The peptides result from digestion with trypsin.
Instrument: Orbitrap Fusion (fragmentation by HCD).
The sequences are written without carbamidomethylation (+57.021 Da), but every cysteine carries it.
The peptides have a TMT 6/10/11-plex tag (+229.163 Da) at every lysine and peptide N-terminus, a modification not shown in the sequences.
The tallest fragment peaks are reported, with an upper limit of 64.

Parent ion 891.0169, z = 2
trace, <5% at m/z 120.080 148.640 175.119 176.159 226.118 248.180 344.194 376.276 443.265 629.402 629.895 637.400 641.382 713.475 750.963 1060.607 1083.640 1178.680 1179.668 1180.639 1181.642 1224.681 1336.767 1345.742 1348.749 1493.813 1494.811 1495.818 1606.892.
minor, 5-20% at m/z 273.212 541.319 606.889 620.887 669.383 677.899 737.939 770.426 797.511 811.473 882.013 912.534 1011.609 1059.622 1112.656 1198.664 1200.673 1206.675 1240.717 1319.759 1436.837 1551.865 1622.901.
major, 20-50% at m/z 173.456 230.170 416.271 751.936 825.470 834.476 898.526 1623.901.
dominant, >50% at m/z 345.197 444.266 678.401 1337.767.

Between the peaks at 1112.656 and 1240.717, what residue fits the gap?
Taking the difference yields 128.061, in agreement with glutamine (Q), residue mass 128.059.

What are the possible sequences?
DVPQTLKDFFL - 99%

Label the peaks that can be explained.
898.526: y5
1011.609: y6
1112.656: y7
1240.717: y8
1337.767: y9
1436.837: y10
345.197: b1
444.266: b2
541.319: b3
669.383: b4
770.426: b5
620.887: b7(2+)
678.401: b8(2+)
751.936: b9(2+)
825.470: b10(2+)
1319.759: y9-H2O
416.271: a2
641.382: a4
882.013: precursor-H2O(2+)
226.118: int PQ
797.511: int PQTLK
912.534: int PQTLKD
120.080: F immonium
230.170: cleaved tag

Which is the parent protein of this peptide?
TBC1 domain family member 21 (TBC1D21, Q8IYX1), residues 326 to 336.

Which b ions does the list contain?
b1, b2, b3, b4, b5, b7, b8, b9 and b10.

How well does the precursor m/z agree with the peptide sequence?
The mass error is +0.9 ppm, as the calculated m/z is 891.0161.

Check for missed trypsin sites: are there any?
The number of missed sites is 1: after K7.